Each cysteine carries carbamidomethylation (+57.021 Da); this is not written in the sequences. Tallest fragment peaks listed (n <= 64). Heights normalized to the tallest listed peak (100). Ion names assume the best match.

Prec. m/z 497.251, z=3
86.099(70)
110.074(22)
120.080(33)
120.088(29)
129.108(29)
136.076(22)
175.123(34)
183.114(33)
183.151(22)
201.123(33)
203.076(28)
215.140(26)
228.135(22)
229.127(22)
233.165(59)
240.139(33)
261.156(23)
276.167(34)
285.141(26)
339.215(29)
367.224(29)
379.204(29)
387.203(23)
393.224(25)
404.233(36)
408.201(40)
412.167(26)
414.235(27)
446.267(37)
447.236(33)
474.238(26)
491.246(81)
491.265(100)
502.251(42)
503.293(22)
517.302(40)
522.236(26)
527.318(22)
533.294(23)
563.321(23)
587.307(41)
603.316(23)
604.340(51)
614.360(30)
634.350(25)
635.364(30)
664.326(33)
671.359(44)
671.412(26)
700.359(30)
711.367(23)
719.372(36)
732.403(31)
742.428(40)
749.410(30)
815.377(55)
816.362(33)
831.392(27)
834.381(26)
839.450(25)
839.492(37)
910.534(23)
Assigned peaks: imm L/I (86.099); b2 (228.135); y2 (276.167); y3-NH3 (387.203); y3 (404.233); b4 (414.235); y4-NH3 (474.238); precursor-H2O+++ (491.246); y4 (491.265); b5 (527.318); y5-NH3 (587.307); y5 (604.340); y6 (719.372); y7 (834.381)
Putative IDs: {"QVSVLEDDLSQTR": "confident, 99%"}
Modified residues: none | Cleavages seen: 9 of 12 | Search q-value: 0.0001 | Protein match: Nuclear distribution protein nudE-like 1 (NDEL1, Q9GZM8) | Location: 93-105 | Precursor neutral mass: 1488.731 Da

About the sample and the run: Sample source (organism): Homo sapiens. Enzyme used for proteolysis: trypsin. What were the spectra measured on? TripleTOF 5600.